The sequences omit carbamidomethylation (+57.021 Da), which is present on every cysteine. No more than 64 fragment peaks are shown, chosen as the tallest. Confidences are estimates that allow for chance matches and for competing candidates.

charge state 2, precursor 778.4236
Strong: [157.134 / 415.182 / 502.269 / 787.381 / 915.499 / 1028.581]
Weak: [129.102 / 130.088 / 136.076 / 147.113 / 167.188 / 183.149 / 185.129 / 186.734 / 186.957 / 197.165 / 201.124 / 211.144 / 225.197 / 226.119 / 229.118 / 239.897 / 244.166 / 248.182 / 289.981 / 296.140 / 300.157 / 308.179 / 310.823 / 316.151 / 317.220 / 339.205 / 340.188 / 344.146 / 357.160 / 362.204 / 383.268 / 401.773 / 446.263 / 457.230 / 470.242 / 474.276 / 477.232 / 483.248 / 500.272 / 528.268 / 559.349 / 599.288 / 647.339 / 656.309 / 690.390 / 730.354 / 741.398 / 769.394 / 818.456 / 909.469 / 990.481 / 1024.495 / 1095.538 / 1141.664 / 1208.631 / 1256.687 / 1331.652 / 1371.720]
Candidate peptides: {"ALDDILPQMLEGLK": "very high, 99%"}
Matched intensity: 70%
Measured neutral mass: 1554.833 Da
Order not fixed by the main ion series: A1-L2, G12-L13
Explained peaks:
  915.50 y8
  415.18 b4
  1028.58 y9
  157.13 a2
  344.15 internal-LDD
  185.13 b2
  300.16 b3
  528.27 b5
  500.27 a5
  226.12 internal-PQ
  1371.72 y12
  357.16 internal-PQM
  559.35 y5
  183.15 internal-LP-CO
  1256.69 y11
  129.10 y1-H2O
  339.21 internal-LPQ
  147.11 y1
  470.24 internal-LPQM
  690.39 y6
  446.26 y4
  457.23 internal-LDDI
  211.14 internal-LP
  1141.66 y10
  599.29 internal-PQMLE
  229.12 internal-LD
  818.46 y7
  317.22 y3
  656.31 internal-PQMLEG
  201.12 internal-LD-CO
  130.09 y1-NH3

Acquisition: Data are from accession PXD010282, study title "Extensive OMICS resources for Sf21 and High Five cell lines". Species listed for the study: Spodoptera frugiperda and Trichoplusia ni. Sample conditions: strain: High Five; material: cells; extract: tryptic peptides, high pH reversed-phase prefractionated; method: MaxQuant Andromeda peak list, HCD FTMS. Proteolytic enzyme: trypsin. Where isotope peaks gave a fragment's charge, it was converted to its singly charged m/z.